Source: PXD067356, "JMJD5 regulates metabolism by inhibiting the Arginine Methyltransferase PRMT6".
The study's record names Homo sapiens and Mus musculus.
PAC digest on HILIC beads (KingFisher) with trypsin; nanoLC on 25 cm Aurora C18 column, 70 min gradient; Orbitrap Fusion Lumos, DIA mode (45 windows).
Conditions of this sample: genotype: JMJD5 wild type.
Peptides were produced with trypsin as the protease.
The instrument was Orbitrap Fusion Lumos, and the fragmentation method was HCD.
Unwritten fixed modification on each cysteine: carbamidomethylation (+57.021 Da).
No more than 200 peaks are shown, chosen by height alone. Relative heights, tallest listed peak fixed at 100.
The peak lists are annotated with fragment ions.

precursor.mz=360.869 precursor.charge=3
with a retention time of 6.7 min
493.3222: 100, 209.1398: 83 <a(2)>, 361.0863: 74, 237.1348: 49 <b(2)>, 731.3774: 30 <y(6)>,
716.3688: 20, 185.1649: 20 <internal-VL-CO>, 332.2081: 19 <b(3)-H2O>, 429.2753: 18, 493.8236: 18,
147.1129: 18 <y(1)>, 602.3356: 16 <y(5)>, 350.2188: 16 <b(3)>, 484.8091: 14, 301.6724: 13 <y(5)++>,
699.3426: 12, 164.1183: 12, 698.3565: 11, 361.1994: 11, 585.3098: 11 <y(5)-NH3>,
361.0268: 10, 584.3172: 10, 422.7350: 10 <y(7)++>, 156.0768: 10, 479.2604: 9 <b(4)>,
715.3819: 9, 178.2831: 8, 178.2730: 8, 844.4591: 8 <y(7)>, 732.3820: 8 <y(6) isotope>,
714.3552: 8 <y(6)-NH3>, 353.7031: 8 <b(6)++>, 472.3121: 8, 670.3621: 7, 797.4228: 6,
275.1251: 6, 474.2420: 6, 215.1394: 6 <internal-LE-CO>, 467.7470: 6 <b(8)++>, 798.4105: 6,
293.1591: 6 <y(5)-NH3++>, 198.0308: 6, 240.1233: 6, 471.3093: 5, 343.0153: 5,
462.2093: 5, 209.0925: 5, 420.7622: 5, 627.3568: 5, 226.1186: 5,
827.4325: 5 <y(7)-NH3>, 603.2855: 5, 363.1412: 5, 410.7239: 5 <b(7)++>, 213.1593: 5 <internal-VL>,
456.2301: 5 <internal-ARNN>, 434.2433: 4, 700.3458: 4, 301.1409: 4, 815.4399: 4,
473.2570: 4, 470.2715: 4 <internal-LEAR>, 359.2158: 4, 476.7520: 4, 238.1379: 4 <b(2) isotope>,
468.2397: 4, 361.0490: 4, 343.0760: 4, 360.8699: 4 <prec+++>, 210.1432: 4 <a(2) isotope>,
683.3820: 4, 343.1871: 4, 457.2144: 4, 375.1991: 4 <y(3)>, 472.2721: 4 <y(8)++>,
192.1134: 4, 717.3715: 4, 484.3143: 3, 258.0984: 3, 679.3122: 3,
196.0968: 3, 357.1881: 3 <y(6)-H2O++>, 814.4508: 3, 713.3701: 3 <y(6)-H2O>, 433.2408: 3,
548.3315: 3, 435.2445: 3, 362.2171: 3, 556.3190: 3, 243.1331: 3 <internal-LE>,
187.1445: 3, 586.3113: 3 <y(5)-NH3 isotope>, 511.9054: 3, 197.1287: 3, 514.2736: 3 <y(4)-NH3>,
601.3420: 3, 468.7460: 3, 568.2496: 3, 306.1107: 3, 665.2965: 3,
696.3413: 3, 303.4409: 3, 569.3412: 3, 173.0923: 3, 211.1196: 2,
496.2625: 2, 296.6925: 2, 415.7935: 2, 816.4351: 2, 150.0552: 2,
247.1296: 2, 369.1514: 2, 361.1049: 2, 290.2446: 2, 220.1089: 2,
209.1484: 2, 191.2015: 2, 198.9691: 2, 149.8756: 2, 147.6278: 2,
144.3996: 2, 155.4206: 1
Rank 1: HVLEARNNK, 0.99
Modified residues: none; Elemental formula: C45H77N17O14; Share of listed intensity explained: 40%; Source protein: E3 ubiquitin-protein ligase RBBP6 (RBBP6, Q7Z6E9); Precursor neutral mass: 1079.585 Da; Residues whose order the peaks leave open: A5-R6